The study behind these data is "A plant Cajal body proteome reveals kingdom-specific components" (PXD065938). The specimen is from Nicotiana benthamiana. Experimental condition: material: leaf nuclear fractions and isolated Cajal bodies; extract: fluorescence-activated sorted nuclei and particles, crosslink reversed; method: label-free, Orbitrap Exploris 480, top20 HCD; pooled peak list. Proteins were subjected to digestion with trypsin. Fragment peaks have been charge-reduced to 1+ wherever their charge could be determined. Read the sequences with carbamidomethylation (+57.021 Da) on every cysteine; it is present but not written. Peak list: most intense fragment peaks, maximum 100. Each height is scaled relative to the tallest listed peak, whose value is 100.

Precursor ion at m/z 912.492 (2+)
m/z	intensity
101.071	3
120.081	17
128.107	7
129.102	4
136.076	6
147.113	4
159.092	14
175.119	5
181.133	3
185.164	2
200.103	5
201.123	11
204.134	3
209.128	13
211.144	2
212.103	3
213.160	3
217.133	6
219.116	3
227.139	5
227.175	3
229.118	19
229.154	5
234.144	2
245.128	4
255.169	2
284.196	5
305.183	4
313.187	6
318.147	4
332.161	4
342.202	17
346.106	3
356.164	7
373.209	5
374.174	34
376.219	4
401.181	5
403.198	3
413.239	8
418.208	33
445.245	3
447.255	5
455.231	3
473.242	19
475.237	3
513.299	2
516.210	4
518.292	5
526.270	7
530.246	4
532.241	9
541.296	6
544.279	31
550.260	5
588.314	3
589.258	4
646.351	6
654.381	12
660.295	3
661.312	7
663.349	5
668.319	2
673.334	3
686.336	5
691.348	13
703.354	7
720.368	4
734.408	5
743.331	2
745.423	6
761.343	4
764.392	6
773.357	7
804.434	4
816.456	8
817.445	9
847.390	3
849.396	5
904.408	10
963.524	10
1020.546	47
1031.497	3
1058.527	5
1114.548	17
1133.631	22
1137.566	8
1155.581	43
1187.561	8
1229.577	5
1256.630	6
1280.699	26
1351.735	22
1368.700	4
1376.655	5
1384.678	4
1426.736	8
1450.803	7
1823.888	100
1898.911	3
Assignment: [+42.0106]-LAM[+15.9949]VAFLGFAVQAAATGK, probability 75%
Peak identities: [(101.071, "imm(Q)"), (120.081, "imm(F)"), (128.107, "a1"), (129.102, "y1-18"), (147.113, "y1"), (204.134, "y2"), (209.128, "b2-18"), (227.139, "b2"), (305.183, "y3"), (318.147, "AM[+15.9949]V internal"), (356.164, "b3-18"), (374.174, "b3"), (376.219, "y4"), (445.245, "a4"), (447.255, "y5"), (455.231, "b4-18"), (473.242, "b4"), (518.292, "y6"), (526.270, "b5-18"), (544.279, "b5"), (646.351, "y7"), (663.349, "a6"), (673.334, "b6-18"), (691.348, "b6"), (745.423, "y8"), (804.434, "b7"), (816.456, "y9"), (963.524, "y10"), (1020.546, "y11"), (1133.631, "y12"), (1280.699, "y13"), (1351.735, "y14"), (1450.803, "y15")]